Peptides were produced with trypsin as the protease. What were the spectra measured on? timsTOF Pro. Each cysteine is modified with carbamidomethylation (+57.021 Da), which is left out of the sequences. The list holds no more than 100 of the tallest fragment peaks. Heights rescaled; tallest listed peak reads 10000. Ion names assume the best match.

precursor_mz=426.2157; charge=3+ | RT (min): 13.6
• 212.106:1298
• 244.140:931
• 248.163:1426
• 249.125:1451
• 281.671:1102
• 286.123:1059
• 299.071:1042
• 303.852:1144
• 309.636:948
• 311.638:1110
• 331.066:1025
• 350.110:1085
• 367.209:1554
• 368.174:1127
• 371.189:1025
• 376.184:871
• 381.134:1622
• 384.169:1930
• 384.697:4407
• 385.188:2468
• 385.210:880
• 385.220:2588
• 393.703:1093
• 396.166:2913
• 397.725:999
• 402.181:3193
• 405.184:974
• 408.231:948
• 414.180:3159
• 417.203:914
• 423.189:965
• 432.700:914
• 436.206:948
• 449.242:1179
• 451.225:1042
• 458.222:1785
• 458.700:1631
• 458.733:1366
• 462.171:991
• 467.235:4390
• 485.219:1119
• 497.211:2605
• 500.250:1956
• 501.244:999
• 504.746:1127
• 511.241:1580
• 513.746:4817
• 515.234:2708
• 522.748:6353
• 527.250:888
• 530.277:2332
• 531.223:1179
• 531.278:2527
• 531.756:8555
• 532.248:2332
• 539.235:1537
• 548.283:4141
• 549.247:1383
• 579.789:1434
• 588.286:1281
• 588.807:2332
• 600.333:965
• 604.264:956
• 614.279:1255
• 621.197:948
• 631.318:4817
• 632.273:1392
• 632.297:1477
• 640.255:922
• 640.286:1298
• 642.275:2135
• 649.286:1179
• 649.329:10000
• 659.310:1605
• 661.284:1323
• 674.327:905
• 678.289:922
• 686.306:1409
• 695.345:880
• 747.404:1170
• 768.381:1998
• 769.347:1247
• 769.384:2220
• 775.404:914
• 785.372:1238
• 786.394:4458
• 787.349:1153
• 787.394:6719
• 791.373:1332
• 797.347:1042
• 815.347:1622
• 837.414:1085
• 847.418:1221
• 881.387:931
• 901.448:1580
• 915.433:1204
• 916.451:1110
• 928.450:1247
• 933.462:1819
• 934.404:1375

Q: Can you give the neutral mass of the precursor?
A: 1275.625 Da = 3 × (m/z − 1.00728).

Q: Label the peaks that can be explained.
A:
248.163: y2
367.209: y3-18
384.169: int HTY-18
384.697: y6-18(2+)
385.188: y6-17(2+)
385.220: y3
393.703: y6(2+)
396.166: int EFH-18
402.181: int HTY
414.180: int EFH
458.222: y7-18(2+)
467.235: y7(2+)
515.234: b8(2+)
522.748: y8-18(2+)
530.277: y4-18
531.756: y8(2+)
539.235: int HTYH
548.283: y4
549.247: int FHTY
579.789: y9-17(2+)
588.286: y9(2+)
631.318: y5-18
632.297: y5-17
649.329: y5
768.381: y6-18
786.394: y6
915.433: y7-18
933.462: y7

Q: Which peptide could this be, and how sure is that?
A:
1. TIEFHTYHTK	0.99